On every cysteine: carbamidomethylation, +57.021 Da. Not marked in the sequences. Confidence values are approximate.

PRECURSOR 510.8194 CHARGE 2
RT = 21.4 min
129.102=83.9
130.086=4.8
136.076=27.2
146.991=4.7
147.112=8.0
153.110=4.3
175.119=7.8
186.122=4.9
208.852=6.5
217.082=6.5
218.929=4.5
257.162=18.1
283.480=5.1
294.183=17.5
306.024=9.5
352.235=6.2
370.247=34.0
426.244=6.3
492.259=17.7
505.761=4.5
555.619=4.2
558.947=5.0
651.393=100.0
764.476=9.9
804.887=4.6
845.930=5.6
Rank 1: AGKIPKPGPR
Posterior probability: 0.90
Other possibilities: none found
Mods: none | Chemical formula: C46H81N15O11 | Theoretical neutral mass: 1019.6240 Da | Intensity explained: 46% | Protein match: NADH dehydrogenase [ubiquinone] flavoprotein 2, mitochondrial (NDUFV2, P19404) | Residues: 210-219 | Residues whose order the peaks leave open: A1-K3, P5-K6, P7-P9
Labelled peaks: 175.119 (y1) | 186.122 (int GK) | 257.162 (b3) | 352.235 (b4-H2O) | 370.247 (b4) | 426.244 (y4) | 651.393 (y6) | 764.476 (y7)

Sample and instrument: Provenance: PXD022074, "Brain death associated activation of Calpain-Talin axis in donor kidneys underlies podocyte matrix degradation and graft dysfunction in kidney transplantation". Organism(s): Homo sapiens. Experimental condition: run type: fraction series; material: kidney cortex biopsy, pooled; fraction: gel slice 20. Enzymatic digestion was performed using trypsin. Run on Q Exactive HF.